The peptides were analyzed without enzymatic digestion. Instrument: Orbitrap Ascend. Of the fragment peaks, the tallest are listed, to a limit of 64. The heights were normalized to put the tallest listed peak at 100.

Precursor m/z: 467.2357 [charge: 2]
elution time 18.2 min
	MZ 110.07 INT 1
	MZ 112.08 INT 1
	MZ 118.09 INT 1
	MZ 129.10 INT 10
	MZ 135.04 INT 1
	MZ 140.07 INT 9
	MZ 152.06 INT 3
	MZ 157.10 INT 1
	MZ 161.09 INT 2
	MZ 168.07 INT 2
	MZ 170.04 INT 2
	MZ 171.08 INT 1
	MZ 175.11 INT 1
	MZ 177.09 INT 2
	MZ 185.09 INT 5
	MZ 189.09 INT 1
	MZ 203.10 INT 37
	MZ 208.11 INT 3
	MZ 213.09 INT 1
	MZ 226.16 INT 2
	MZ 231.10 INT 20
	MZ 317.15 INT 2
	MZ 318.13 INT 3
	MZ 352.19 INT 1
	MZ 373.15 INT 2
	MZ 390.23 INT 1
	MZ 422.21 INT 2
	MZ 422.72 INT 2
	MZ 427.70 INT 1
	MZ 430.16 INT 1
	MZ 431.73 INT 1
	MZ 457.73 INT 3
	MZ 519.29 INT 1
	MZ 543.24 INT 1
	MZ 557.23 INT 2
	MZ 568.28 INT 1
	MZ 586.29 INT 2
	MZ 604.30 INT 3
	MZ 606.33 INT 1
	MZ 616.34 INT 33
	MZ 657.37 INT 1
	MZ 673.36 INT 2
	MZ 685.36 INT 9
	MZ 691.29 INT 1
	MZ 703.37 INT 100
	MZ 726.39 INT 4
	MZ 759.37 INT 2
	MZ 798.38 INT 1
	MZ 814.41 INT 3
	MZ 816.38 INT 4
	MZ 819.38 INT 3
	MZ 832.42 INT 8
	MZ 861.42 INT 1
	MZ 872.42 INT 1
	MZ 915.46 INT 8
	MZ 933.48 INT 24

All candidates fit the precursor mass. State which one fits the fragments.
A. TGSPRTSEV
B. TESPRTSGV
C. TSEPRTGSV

Option B.

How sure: very strong, 99%
Fragment matches: {"y1+": 118.09, "y2-H2O+": 157.10, "internal TS-CO": 161.09, "internal TS-H2O": 171.08, "y2+": 175.11, "internal SP": 185.09, "internal TS": 189.09, "a2+": 203.10, "b2-H2O+": 213.09, "b2+": 231.10, "b3+": 318.13, "y7++": 352.19, "y5+": 519.29, "y6+": 616.34, "y7-H2O+": 685.36, "y7+": 703.37, "b7+": 759.37, "b8-H2O+": 798.38, "y8-H2O+": 814.41, "b8+": 816.38, "y8+": 832.42}